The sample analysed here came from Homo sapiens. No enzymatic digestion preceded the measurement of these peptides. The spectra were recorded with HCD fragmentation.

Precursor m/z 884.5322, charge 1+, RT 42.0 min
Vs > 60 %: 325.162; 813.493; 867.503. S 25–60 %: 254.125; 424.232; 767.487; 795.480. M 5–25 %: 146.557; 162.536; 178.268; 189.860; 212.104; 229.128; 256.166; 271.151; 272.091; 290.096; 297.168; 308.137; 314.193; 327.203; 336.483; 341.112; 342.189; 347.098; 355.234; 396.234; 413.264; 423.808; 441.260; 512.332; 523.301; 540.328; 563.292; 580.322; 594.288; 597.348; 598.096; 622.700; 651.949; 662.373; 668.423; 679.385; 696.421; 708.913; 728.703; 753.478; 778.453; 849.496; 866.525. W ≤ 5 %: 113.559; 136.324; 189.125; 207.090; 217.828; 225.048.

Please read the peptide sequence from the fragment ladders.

For the precursor at m/z 884.5322 in charge state 1+, the neutral mass is 883.525 Da.

b series read N-terminus first; origin at a proton (1.007):
b2 271.151: +270.144 = tentatively N + R, order unknown
b3 342.189: +71.038 = A
b4 441.260: +99.071 = V
b5 540.328: +99.068 = V
b6 597.348: +57.020 = G
b7 696.421: +99.073 = V
b8 795.480: +99.059 = V
Difference between MH+ less water and the last b ion: 71.04 = A

These singly charged ions give only part of the sequence: [270.144 Da]AVVGVVA.

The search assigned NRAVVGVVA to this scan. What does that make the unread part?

NR weighs 270.144, for the gap of 270.144.
Total: 883.524 Da calculated, 883.525 Da from the precursor.

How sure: 99%
Matched peaks: 867.503: precursor-NH3; 424.232: b4-NH3; 767.487: a8; 795.480: b8; 271.151: b2; 580.322: b6-NH3; 696.421: b7; 523.301: b5-NH3; 679.385: b7-NH3; 866.525: precursor-H2O; 668.423: a7; 597.348: b6; 540.328: b5; 256.166: int. VVG; 512.332: a5; 441.260: b4; 342.189: b3; 413.264: a4; 314.193: a3; 355.234: int. VVGV; 327.203: y4-H2O; 778.453: b8-NH3; 189.125: y2